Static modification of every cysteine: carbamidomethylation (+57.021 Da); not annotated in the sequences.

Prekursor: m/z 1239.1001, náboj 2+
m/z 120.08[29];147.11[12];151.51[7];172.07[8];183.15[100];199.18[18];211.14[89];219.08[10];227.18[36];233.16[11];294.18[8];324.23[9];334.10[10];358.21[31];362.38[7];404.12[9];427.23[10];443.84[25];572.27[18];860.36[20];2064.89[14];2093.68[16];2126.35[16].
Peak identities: 147.11 is y_1 +K, 294.18 is y_2 +F, 572.27 is y_4 +DY, 860.36 is y_6 +CQ, 227.18 is b_2 +LL, 324.23 is b_3 +P, 199.18 is a_2, 358.21 is int. PLF, 404.12 is int. CQD, 120.08 is imm F
First choice: LLPLFSMDMDDLLLCQDYFK [0.90]
Elemental formula: C113H173N23O33S3; Calculated mass: 2476.1728 Da; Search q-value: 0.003; Neutral mass: 2476.186 Da

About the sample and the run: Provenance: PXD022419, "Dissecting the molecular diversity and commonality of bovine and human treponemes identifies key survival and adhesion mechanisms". Sample conditions: material: cell pellet. enzyme=trypsin. The data come from Q Exactive.